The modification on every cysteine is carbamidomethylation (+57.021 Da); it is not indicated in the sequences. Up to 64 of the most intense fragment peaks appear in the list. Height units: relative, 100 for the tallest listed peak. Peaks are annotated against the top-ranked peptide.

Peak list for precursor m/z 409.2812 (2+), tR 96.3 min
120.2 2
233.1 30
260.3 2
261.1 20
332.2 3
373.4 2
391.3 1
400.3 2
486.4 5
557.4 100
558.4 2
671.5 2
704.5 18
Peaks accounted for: y2+ = 260.3; y3+ = 373.4; y4+ = 486.4; y5+ = 557.4; y6+ = 704.5; b2+ = 261.1; b3+ = 332.2; b5+ = 558.4; b6+ = 671.5; a2+ = 233.1; imm F = 120.2
Putative peptide: LFALLIK
Estimated confidence: 0.99
Matched intensity: 98%; Backbone bonds with an ion: 6 of 6; Organism: Staphylococcus aureus; Precursor neutral mass: 816.548 Da; Order not fixed by the main ion series: none

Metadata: Organism: Staphylococcus aureus subsp. aureus str. Newman. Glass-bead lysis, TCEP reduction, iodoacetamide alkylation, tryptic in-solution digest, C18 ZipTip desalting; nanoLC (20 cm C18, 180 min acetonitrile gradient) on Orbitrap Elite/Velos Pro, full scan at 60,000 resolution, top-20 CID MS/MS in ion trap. The protease used was trypsin. Spectra were acquired by CID fragmentation. Low-resolution MS/MS; allow 0.5 m/z on fragment masses.